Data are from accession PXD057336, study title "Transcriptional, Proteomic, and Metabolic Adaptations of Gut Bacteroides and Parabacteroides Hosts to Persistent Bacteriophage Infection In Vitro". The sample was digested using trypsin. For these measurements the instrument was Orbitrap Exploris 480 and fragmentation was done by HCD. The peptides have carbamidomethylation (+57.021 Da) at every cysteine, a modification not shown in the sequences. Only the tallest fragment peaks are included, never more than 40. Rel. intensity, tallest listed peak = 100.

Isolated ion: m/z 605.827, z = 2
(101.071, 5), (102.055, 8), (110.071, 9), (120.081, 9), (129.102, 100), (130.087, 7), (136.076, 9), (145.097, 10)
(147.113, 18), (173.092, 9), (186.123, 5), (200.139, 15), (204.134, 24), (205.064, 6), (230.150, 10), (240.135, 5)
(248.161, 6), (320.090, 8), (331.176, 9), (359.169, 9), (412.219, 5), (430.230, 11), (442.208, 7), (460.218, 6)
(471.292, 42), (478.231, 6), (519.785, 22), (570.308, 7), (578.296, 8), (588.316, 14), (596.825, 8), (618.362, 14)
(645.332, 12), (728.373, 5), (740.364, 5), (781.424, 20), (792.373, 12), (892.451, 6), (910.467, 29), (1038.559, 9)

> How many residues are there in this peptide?
Peptide length = 11 residues.

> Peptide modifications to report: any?
None to report.

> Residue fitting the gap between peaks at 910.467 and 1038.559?
Peak-to-peak difference 128.092; matches lysine (K), residue mass 128.095.

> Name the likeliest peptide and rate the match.
ATKEYFPGIGK (99%)

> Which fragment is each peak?
  102.055 Imm-E
  120.081 Imm-F
  129.102 y1-18
  130.087 y1-17
  136.076 Imm-Y
  145.097 a2
  147.113 y1
  173.092 b2
  186.123 y2-18
  204.134 y2
  230.150 int TK
  412.219 b4-18
  430.230 b4
  471.292 y5
  519.785 y9^2+
  570.308 y10^2+
  596.825 p-18^2+
  618.362 y6
  740.364 b6
  781.424 y7
  892.451 y8-18
  910.467 y8
  1038.559 y9

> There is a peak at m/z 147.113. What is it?
Ion: y1. m/z: 147.113. Corresponds to the last residue (K), charge 1+.

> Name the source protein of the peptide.
Xylose isomerase (xylA, A0A139KN72, Bacteroides intestinalis), residues 2 to 12; the same sequence is also encoded elsewhere (other genes: 1).